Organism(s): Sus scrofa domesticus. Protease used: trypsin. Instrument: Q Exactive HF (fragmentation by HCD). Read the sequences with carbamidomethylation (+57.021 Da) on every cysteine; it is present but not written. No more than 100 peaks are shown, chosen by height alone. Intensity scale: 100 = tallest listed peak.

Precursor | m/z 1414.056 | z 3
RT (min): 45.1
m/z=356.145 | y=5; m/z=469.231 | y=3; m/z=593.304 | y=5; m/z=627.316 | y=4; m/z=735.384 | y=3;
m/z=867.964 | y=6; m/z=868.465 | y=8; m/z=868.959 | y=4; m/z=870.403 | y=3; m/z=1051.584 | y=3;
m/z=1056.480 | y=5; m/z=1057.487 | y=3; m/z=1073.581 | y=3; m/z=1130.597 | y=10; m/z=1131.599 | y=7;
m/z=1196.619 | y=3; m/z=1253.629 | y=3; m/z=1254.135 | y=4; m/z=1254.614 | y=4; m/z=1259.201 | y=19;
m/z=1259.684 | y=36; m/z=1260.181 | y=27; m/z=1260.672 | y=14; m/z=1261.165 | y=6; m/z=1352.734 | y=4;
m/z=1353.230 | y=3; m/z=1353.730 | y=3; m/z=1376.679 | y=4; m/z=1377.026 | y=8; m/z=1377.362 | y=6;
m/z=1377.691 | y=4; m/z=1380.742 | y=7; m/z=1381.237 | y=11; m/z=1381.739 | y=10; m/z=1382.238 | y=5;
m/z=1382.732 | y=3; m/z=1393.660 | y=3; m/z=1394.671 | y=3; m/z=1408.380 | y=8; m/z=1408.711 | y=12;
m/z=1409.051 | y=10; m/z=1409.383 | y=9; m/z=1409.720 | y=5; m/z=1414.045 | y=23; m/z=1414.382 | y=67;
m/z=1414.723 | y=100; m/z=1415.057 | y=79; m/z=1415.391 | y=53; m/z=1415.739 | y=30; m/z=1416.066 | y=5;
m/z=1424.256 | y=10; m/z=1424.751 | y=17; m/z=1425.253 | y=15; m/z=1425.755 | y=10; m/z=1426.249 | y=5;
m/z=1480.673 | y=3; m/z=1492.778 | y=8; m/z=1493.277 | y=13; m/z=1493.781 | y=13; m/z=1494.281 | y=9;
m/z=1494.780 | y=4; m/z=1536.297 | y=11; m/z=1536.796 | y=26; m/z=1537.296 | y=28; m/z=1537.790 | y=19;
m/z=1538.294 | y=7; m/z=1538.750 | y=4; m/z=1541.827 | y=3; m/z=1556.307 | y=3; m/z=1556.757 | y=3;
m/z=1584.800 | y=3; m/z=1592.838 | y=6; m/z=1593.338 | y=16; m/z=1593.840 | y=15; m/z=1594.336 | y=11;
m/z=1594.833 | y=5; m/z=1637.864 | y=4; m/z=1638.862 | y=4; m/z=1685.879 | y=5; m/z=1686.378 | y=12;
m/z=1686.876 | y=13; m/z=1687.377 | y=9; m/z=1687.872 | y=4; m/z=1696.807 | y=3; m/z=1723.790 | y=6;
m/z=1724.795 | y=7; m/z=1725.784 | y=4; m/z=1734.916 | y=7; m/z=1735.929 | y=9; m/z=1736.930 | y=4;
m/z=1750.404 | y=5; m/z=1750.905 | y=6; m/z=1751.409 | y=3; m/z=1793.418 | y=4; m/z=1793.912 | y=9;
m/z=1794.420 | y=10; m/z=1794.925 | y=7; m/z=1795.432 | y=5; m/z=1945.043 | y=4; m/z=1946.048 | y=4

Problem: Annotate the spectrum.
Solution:
- 593.30: y5
- 735.38: y7
- 1073.58: y11
- 1130.60: y12
- 1637.86: y17
- 1734.92: y18
- 867.96: y18 2+
- 1945.04: y20
- 1259.20: y25 2+
- 1380.74: y27 2+
- 1424.26: y28 2+
- 1492.78: y29 2+
- 1536.30: y30 2+
- 1592.84: y31 2+
- 1685.88: y32 2+
- 1793.42: y34 2+
- 469.23: b4
- 870.40: b7
- 1056.48: b8
- 1393.66: b11
- 1480.67: b12
- 1723.79: b14
- 1253.63: b21 2+
- 1408.38: precursor-NH3 3+
- 1414.05: precursor 3+
- 356.15: int PEE
- 868.47: y18 2+ 13C
- 868.96: y18 2+ 13C2
- 1057.49: b8 13C
- 1131.60: y12 13C
- 1254.14: b21 2+ 13C
- 1381.24: y27 2+ 13C
- 1381.74: y27 2+ 13C2
- 1382.24: y27 2+ 13C3
- 1394.67: b11 13C
- 1408.71: precursor-NH3 3+ 13C
- 1409.05: precursor-NH3 3+ 13C2
- 1409.38: precursor-NH3 3+ 13C3
- 1414.38: precursor 3+ 13C
- 1414.72: precursor 3+ 13C2
- 1415.06: precursor 3+ 13C3
- 1424.75: y28 2+ 13C
- 1425.25: y28 2+ 13C2
- 1425.76: y28 2+ 13C3
- 1493.28: y29 2+ 13C
- 1493.78: y29 2+ 13C2
- 1494.28: y29 2+ 13C3
- 1536.80: y30 2+ 13C
- 1537.30: y30 2+ 13C2
- 1537.79: y30 2+ 13C3
- 1593.34: y31 2+ 13C
- 1593.84: y31 2+ 13C2
- 1594.34: y31 2+ 13C3
- 1638.86: y17 13C
- 1686.38: y32 2+ 13C
- 1686.88: y32 2+ 13C2
- 1687.38: y32 2+ 13C3
- 1724.80: b14 13C
- 1735.93: y18 13C
- 1736.93: y18 13C2
- 1793.91: y34 2+ 13C
- 1794.42: y34 2+ 13C2
- 1794.93: y34 2+ 13C3
- 1946.05: y20 13C

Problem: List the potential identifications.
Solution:
1. LPEEWSQWLSHSGWPGYVRPLPPPAIEGPAAVAAPAYSR (very high)

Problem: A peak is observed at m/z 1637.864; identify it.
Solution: At m/z 1637.864 the ion is y17, which denotes the last 17 residues (PPAIEGPAAVAAPAYSR), charge 1+.

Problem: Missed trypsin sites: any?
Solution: No.

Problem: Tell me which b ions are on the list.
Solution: b4, b7, b8, b11, b12, b14 and b21.

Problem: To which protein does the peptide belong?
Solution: Heat shock protein beta-1 (HSPB1, Q5S1U1), residues 39 to 77 (not unique: other genes encoding it, 11).